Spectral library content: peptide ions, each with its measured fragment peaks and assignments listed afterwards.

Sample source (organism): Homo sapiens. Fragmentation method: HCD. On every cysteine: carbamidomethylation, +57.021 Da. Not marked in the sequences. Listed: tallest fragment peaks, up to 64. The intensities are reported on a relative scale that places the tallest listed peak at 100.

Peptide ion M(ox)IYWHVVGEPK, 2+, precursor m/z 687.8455
<peaks>
• 110.07 = 7 imm H
• 110.54 = 4
• 124.11 = 4
• 129.10 = 35 y1-H2O
• 130.09 = 6 y1-NH3
• 136.08 = 24 imm Y
• 141.10 = 4
• 147.11 = 21 y1
• 169.13 = 33
• 175.12 = 8
• 185.13 = 3
• 191.08 = 4
• 197.13 = 6 b2-CH4SO
• 216.10 = 6
• 226.15 = 26 y2-H2O
• 227.10 = 6 internal EP
• 228.38 = 4
• 233.13 = 61 a2
• 237.13 = 5 internal HV
• 244.17 = 100 y2
• 261.13 = 30 b2
• 284.01 = 13
• 313.02 = 5
• 315.04 = 33
• 315.17 = 4
• 324.15 = 5 internal WH
• 326.98 = 3
• 328.15 = 4
• 336.16 = 4
• 355.20 = 7 y3-H2O
• 360.19 = 15 b3-CH4SO
• 383.22 = 3 y7(2+)
• 423.21 = 8 internal WHV
• 424.19 = 32 b3
• 430.23 = 17 y4
• 471.99 = 4
• 487.21 = 7
• 496.99 = 15
• 522.27 = 22
• 529.30 = 32 y5
• 549.28 = 4 y9-NH3(2+)
• 557.78 = 7 y9(2+)
• 586.28 = 7 internal YWHV
• 610.27 = 4 b4
• 628.37 = 28 y6
• 646.33 = 19
• 658.41 = 4
• 683.33 = 8 b5-CH4SO
• 708.35 = 13
• 719.33 = 5
• 721.35 = 5
• 748.32 = 5
• 765.43 = 32 y7
• 782.40 = 5 b6-CH4SO
• 846.40 = 8 b6
• 871.40 = 14
• 910.73 = 5
• 951.50 = 23 y8
• 977.07 = 4
• 1007.52 = 5
• 1067.54 = 7 b9-CH4SO
• 1114.57 = 25 y9
• 1147.59 = 5
• 1293.57 = 5
</peaks>
How sure: almost certain, 99%

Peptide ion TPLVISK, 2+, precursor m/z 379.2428
<peaks>
• 110.07 = 1
• 120.08 = 3
• 127.09 = 3
• 129.10 = 19 y1-H2O
• 130.09 = 13 y1-NH3
• 136.08 = 2
• 147.11 = 16 y1
• 153.10 = 6
• 155.08 = 3
• 157.10 = 1
• 171.11 = 27 a2
• 175.11 = 2
• 175.12 = 2
• 181.10 = 4 b2-H2O
• 183.11 = 1 internal IS-H2O
• 183.15 = 28 internal PL-CO
• 185.16 = 10 internal LV-CO
• 187.14 = 3
• 198.12 = 2
• 199.11 = 17 b2
• 201.12 = 3 internal IS
• 211.14 = 24 internal PL
• 213.16 = 14 internal LV
• 216.13 = 10 y2-H2O
• 217.12 = 1 y2-NH3
• 233.16 = 2
• 234.14 = 43 y2
• 250.15 = 1
• 261.16 = 1
• 293.67 = 4
• 294.18 = 6 b3-H2O
• 298.18 = 1
• 300.19 = 3 internal VIS
• 310.21 = 21 internal PLV
• 312.19 = 10 b3
• 319.71 = 3 y6-H2O(2+)
• 326.24 = 2 internal LVI
• 328.72 = 100 y6(2+)
• 337.18 = 2
• 347.23 = 36 y3
• 360.23 = 2
• 370.24 = 5 parent-H2O(2+)
• 383.26 = 3 a4
• 393.25 = 3 b4-H2O
• 395.30 = 3
• 397.24 = 2
• 411.26 = 7 b4
• 413.27 = 2 internal LVIS
• 423.29 = 6 internal PLVI
• 428.29 = 1 y4-H2O
• 446.30 = 53 y4
• 458.23 = 2
• 489.28 = 2
• 510.33 = 3 internal PLVIS
• 524.35 = 1 b5
• 528.34 = 2
• 541.37 = 2 y5-H2O
• 559.38 = 62 y5
• 586.33 = 5
• 618.36 = 1
• 638.42 = 1 y6-H2O
• 654.42 = 1
• 656.43 = 33 y6
• 673.36 = 4
</peaks>
How sure: almost certain, 99%